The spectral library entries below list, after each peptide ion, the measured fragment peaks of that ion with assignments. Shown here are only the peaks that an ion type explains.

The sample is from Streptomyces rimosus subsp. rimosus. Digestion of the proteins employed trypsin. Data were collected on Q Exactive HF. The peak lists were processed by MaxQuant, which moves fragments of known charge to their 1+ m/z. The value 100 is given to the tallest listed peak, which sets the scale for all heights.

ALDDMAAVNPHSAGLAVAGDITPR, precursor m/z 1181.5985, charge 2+
175.119	10	y1
235.120	5	int. PH
272.172	8	y2
415.186	4	b4
433.139	4	int. DDMA
486.306	20	y4
546.230	3	b5
617.263	9	b6
658.352	5	y6
688.298	16	b7
729.392	10	y7
787.367	5	b8
828.461	6	y8
899.499	9	y9
901.414	3	b9
1069.604	16	y11
1135.538	3	b11
1140.646	15	y12
1222.570	3	b12
1227.675	26	y13
1364.731	20	y14
1443.778	3	y15-H2O
1461.788	100	y15
1558.824	6	y16-NH3
1575.830	52	y16
1674.897	16	y17
1745.943	13	y18
1816.983	7	y19
1948.018	5	y20
2063.034	4	y21
Probability: 99%